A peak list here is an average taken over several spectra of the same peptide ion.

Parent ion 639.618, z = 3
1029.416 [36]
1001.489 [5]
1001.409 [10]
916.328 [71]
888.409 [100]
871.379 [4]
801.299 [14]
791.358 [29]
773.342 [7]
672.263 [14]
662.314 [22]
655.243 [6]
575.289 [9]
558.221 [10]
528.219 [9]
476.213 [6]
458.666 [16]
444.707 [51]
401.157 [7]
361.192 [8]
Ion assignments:
y2 361.192
y3 476.213
y4 575.289
y5 662.314
y6 791.358
y7 888.409
y7++ 444.707
y8 1001.489
y13++ 773.342
b5 558.221
b6 672.263
b7 801.299
b7++ 401.157
b8 916.328
b8++ 458.666
b9 1029.416
y7-NH3 871.379
b6-NH3 655.243
a9 1001.409
int PESVD 528.219
Shortlist:
1. YHAADNEDLPESVDWR [near certain, 99%]
Mods: none
Elemental formula: C83H117N23O30
Monoisotopic mass: 1915.8337 Da
Explained intensity: 100%
Cleavages seen: 11 of 15
Order taken from the database: Y1-A3, A4-D5, W15-R16

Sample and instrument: The sample originates from Zea mays. Which fragmentation method? CID.